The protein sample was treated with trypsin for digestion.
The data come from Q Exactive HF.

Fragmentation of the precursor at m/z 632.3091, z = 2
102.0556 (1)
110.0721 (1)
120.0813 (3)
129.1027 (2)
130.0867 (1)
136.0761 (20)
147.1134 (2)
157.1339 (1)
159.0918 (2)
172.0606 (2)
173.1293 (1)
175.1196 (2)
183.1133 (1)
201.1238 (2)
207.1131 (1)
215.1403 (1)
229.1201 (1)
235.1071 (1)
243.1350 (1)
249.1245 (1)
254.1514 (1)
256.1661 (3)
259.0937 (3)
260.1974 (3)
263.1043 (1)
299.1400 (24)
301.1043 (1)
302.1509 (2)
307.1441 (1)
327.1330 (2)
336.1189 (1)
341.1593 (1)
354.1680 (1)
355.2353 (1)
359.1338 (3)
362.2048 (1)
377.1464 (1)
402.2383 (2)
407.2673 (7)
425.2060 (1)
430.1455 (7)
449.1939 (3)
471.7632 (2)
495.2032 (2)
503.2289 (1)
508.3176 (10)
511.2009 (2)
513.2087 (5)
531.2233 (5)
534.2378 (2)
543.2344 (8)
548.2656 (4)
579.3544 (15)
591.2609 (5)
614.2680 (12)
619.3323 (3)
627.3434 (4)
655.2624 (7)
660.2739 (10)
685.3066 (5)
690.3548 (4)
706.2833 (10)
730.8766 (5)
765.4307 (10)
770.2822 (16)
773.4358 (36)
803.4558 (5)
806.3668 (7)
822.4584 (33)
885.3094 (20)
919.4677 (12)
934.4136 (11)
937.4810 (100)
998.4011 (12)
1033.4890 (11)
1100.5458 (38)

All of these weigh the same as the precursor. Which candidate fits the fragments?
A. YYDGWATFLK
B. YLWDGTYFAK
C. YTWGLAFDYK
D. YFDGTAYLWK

Candidate A: YYDGWATFLK. For the b and y ions, the match counts are 10 for A, 2 for B, 3 for C and 3 for D.

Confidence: 99%
Marked peaks: 147.1134 (y1+); 260.1974 (y2+); 407.2673 (y3+); 508.3176 (y4+); 579.3544 (y5+); 765.4307 (y6+); 822.4584 (y7+); 937.4810 (y8+); 1100.5458 (y9+); 327.1330 (b2+); 129.1027 (y1-H2O+); 130.0867 (y1-NH3+); 919.4677 (y8-H2O+); 299.1400 (a2+); 249.1245 (internal-TF); 336.1189 (internal-YDG); 359.1338 (internal-DGW); 120.0813 (imm(F)); 136.0761 (imm(Y)); 159.0918 (imm(W))